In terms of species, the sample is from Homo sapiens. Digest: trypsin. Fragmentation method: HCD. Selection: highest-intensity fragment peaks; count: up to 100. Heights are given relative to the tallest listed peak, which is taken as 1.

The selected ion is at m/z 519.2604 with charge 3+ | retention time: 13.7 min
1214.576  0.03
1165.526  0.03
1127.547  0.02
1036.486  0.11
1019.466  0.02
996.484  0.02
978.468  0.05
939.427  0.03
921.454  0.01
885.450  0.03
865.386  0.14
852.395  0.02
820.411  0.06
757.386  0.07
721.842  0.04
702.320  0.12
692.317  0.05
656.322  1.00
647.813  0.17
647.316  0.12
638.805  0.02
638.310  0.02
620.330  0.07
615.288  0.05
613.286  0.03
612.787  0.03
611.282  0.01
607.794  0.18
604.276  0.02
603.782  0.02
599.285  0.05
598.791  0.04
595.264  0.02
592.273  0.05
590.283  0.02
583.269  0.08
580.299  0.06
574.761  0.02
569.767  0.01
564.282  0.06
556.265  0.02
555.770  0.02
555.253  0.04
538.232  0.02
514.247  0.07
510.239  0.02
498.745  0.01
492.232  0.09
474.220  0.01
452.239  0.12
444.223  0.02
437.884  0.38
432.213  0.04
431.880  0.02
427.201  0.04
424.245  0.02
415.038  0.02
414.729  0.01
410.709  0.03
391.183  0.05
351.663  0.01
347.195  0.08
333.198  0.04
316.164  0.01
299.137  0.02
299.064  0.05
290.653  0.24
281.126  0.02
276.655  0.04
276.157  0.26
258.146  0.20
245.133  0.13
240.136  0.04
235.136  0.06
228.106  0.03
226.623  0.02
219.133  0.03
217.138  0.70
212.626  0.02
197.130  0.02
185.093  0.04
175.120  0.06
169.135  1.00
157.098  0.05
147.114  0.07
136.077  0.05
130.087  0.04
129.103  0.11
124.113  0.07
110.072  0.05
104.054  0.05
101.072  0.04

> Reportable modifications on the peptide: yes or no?
No reportable modification.

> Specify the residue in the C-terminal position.
K, lysine.

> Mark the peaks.
147.114 is y1 +K | 276.157 is y2 +E | 391.183 is y3 +D | 492.232 is y4 +T | 620.330 is y5 +K | 757.386 is y6 +H | 885.450 is y7 +Q | 1127.547 is y9 +NQ | 564.282 is y9²⁺ | 1214.576 is y10 +S | 607.794 is y10²⁺ | 656.322 is y11²⁺ +P | 437.884 is y11³⁺ | 721.842 is y12²⁺ +M | 245.133 is b2 +LM | 129.103 is y1-H2O | 130.087 is y1-NH3 | 258.146 is y2-H2O | 474.220 is y4-H2O | 996.484 is y8-NH3 | 498.745 is y8-NH3²⁺ | 555.770 is y9-NH3²⁺ | 598.791 is y10-H2O²⁺ | 599.285 is y10-NH3²⁺ | 647.316 is y11-H2O²⁺ | 647.813 is y11-NH3²⁺ | 217.138 is a2 | 157.098 is internal PS-CO | 185.093 is internal PS | 281.126 is internal PSN-H2O | 299.137 is internal PSN | 555.253 is internal PSNQQ | 692.317 is internal PSNQQH | 101.072 is immonium Q | 104.054 is immonium M | 110.072 is immonium H

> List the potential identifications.
LMPSNQQHKTDEK (high)